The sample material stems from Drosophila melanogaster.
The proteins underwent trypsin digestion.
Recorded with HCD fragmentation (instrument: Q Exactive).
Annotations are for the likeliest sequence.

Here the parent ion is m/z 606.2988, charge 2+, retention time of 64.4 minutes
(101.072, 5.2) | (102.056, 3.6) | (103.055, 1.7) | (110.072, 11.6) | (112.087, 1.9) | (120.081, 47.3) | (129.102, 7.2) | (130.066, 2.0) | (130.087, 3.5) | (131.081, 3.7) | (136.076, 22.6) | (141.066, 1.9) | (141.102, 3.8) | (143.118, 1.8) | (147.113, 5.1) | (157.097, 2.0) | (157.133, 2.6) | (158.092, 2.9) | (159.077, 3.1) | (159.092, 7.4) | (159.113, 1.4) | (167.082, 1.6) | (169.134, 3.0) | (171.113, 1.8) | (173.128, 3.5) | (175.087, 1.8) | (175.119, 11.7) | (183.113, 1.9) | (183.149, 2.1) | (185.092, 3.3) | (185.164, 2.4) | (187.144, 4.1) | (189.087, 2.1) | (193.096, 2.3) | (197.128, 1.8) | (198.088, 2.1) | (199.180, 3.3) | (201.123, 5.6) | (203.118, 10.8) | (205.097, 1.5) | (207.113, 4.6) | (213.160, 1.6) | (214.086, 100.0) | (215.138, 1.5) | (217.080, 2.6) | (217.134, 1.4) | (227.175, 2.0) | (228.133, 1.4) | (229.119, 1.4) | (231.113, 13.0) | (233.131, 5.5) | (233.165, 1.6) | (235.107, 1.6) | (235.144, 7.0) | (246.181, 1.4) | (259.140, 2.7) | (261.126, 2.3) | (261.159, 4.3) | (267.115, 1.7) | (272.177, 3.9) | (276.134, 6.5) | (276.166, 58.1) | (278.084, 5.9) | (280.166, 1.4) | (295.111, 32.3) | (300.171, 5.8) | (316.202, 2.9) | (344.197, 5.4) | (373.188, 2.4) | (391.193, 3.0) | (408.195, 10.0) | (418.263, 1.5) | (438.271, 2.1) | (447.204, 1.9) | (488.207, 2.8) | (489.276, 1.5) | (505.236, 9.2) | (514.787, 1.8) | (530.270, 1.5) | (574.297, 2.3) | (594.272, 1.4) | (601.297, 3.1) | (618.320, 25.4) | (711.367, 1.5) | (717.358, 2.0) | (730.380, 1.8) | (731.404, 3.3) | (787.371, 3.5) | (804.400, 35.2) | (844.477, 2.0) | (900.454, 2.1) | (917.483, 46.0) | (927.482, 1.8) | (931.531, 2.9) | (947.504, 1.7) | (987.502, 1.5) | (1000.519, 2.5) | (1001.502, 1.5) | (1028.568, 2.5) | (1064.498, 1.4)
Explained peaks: y1 175.119; y2 276.166; y3 391.193; y4 505.236; y5 618.320; y6 804.400; y7 917.483; b2 295.111; b3 408.195; b4 594.272; y1-NH3 158.092; y2-NH3 259.140; y4-NH3 488.207; y5-NH3 601.297; y6-NH3 787.371; y7-NH3 900.454; y8-CH4SO 1000.519; b2-CH4SO 231.113; b3-CH4SO 344.197; a2 267.115; parent-CH4SO^2+ 574.297; internal DT-CO 189.087; internal DT 217.080; internal LN 228.133; internal M(ox)L-CO 233.131; internal M(ox)L 261.126; internal LW-CO 272.177; internal LW 300.171; internal M(ox)LW 447.204; imm(R-NH3) 112.087; imm(F) 120.081; imm(W) 159.092
Best candidate: FM(ox)LWLNDTR (0.99)
Elemental formula: C55H82N14O15S
Calculated mass: 1210.5805 Da
Matched intensity: 53%
Cleavages seen: 7 of 8
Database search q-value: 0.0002
Protein's organism: Drosophila melanogaster
Termini: one end was not made by the enzyme